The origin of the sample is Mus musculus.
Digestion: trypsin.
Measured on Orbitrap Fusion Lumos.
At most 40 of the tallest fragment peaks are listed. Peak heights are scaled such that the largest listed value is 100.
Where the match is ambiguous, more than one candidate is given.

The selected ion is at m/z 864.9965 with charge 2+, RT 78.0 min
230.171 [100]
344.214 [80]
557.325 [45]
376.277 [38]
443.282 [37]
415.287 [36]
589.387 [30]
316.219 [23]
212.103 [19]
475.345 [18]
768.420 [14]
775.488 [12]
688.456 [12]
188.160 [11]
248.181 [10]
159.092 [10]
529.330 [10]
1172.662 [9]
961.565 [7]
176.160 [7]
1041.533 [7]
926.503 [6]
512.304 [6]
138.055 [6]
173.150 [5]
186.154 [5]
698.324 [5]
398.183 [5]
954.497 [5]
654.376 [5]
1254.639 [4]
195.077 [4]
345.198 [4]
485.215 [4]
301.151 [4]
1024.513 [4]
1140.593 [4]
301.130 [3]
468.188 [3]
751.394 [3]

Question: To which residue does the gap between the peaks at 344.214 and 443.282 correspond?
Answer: The distance between the peaks is 99.068, which fits the residue mass of valine (V), 99.068.

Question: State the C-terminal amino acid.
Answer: It is lysine (K).

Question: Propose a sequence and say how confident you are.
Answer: (tmt)-NVNPNWSVNVK(tmt), probability 0.99

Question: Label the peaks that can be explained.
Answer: 159.092 (imm W) | 212.103 (NP internal) | 230.171 (intact tag) | 301.130 (NW internal) | 301.151 (SVN internal) | 316.219 (a1) | 344.214 (b1) | 376.277 (y1) | 398.183 (PNW internal) | 415.287 (a2) | 443.282 (b2) | 475.345 (y2) | 485.215 (PNWS internal) | 529.330 (a3) | 557.325 (b3) | 589.387 (y3) | 654.376 (b4) | 688.456 (y4) | 698.324 (PNWSVN internal) | 751.394 (b5-NH3) | 768.420 (b5) | 775.488 (y5) | 926.503 (a6) | 954.497 (b6) | 961.565 (y6) | 1024.513 (b7-NH3) | 1041.533 (b7) | 1140.593 (b8) | 1172.662 (y8) | 1254.639 (b9)